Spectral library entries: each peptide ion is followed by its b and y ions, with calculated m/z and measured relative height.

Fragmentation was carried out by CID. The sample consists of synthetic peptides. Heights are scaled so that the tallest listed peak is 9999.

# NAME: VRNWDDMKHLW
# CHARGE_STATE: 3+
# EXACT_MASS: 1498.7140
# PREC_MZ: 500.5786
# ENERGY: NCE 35
mz I(rel) annotation
185.614 500 b3++
205.097 2800 y1+
256.177 300 b2+
292.171 100 y4++
318.181 1800 y2+
336.167 400 b5++
357.691 6000 y5++
370.220 300 b3+
393.680 1999 b6++
415.205 3000 y6++
455.240 1100 y3+
459.200 400 b7++
472.718 800 y7++
556.299 400 b4+
565.758 100 y8++
583.335 8598 y4+
591.777 1200 b9++
622.779 100 y9++
648.319 9999 b10++
671.326 2300 b5+
700.830 100 y10++
714.376 300 y5+
786.353 4099 b6+
829.403 500 y6+
917.393 300 b7+
1045.488 500 b8+
//

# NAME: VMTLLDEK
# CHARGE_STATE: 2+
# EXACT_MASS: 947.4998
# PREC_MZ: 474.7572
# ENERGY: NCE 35
mz I(rel) annotation
231.116 2127 b2+
276.155 1064 y2+
332.164 638 b3+
359.703 213 y6++
391.182 638 y3+
445.248 213 b4+
504.266 1064 y4+
558.332 425 b5+
617.350 1064 y5+
673.359 638 b6+
718.398 9999 y6+
849.439 638 y7+
//

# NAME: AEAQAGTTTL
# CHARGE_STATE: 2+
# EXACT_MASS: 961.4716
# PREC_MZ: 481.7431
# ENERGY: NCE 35
mz I(rel) annotation
201.087 1200 b2+
233.150 1100 y2+
272.124 1200 b3+
334.197 3300 y3+
400.183 5898 b4+
435.245 4099 y4+
471.220 6098 b5+
492.266 4699 y5+
528.241 5097 b6+
563.304 9999 y6+
629.289 4399 b7+
691.362 1000 y7+
730.337 1000 b8+
762.399 200 y8+
831.384 1899 b9+
//

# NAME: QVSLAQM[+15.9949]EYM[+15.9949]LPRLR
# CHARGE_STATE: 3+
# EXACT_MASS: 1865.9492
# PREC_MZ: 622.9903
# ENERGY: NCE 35
mz I(rel) annotation
228.134 192 b2+
327.724 192 y5++
482.773 2500 y7++
541.357 192 y4+
547.295 4423 y8++
684.842 6347 y10++
720.360 9999 y11++
776.902 769 y12++
820.418 9809 y13++
//

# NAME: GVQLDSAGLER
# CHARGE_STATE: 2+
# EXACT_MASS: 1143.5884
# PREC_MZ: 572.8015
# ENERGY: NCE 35
mz I(rel) annotation
175.119 200 y1+
285.156 4199 b3+
304.162 1800 y2+
398.240 2199 b4+
417.246 1100 y3+
474.267 5898 y4+
494.757 9999 y9++
513.267 1999 b5+
544.291 200 y10++
545.304 2300 y5+
600.299 1200 b6+
632.336 3701 y6+
671.336 3100 b7+
728.357 800 b8+
747.363 7402 y7+
841.441 1300 b9+
860.447 6201 y8+
970.484 800 b10+
988.506 800 y9+
//

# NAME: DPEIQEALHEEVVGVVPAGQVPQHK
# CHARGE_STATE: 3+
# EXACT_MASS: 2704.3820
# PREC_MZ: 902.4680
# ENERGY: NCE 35
mz I(rel) annotation
342.130 200 b3+
397.219 100 y7++
455.214 200 b4+
481.264 1899 y9++
509.283 1100 y4+
530.799 700 y10++
580.333 200 y11++
581.772 100 b10++
583.272 200 b5+
608.352 500 y5+
608.844 300 y12++
646.294 800 b11++
658.378 300 y13++
695.828 1600 b12++
707.912 200 y14++
712.315 400 b6+
736.410 600 y6+
745.362 1600 b13++
772.433 400 y15++
773.873 6899 b14++
783.352 300 b7+
793.432 800 y7+
823.407 5297 b15++
836.954 600 y16++
864.469 2199 y8+
872.941 1600 b16++
921.468 200 b17++
956.986 300 b18++
961.521 9999 y9+
962.026 5097 y18++
985.497 100 b19++
997.545 400 y19++
1033.495 300 b9+
1049.526 300 b20++
1060.590 1700 y10+
1062.066 900 y20++
1099.060 300 b21++
1126.095 700 y21++
1147.587 200 b22++
1159.658 300 y11+
1162.537 100 b10+
1182.637 300 y22++
1216.680 1000 y12+
1247.158 200 y23++
1280.146 200 b24++
1291.580 400 b11+
1390.649 800 b12+
1489.717 500 b13+
1546.738 300 b14+
1645.807 300 b15+
1744.875 700 b16+
//

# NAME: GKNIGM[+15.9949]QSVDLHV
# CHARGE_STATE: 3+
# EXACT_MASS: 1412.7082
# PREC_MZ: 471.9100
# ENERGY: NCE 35
mz I(rel) annotation
186.124 2106 b2+
242.132 1053 y4++
255.145 1053 y2+
291.666 921 y5++
300.167 789 b3+
309.157 1184 b6++
335.182 658 y6++
368.229 3947 y3+
373.187 2763 b7++
399.211 4079 y7++
413.251 6576 b4+
416.703 7499 b8++
483.256 9999 y4+
501.240 6972 y9++
523.750 2236 b10++
557.782 658 y10++
580.292 263 b11++
582.325 9999 y5+
614.803 1448 y11++
617.308 1842 b6+
648.822 1316 b12++
669.357 4343 y6+
745.366 789 b7+
797.415 1316 y7+
832.398 526 b8+
//